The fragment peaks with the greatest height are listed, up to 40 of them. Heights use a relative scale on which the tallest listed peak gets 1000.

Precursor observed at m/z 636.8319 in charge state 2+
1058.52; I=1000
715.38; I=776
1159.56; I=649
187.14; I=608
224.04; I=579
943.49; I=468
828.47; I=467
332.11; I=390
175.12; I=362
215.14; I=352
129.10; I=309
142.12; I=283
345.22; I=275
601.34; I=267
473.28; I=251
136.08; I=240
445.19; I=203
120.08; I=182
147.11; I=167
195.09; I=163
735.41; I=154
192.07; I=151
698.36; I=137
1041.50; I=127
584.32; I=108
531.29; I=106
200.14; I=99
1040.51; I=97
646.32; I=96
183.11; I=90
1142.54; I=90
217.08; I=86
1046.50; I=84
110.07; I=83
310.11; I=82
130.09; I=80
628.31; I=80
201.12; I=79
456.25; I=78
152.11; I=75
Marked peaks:
y1 +R	175.12
y3 +GL	345.22
y4 +Q	473.28
y5 +Q	601.34
y6 +N	715.38
y7 +L	828.47
y8 +D	943.49
y9 +D	1058.52
y10 +T	1159.56
b2 +IT	215.14
b4 +DD	445.19
y4-17	456.25
y5-17	584.32
y6-17	698.36
y9-18	1040.51
y9-17	1041.50
y10-17	1142.54
a2	187.14
precursor-17^2	628.31
TD internal	217.08
TDD internal	332.11
Call: ITDDLNQQGLR [almost certain]
PTMs: none | Theoretical neutral mass: 1271.6470 Da | Cleavages seen: 9 of 10 | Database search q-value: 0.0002 | Measured neutral mass: 1271.649 Da

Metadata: For digestion, trypsin was used. Instrument used: Q Exactive HF.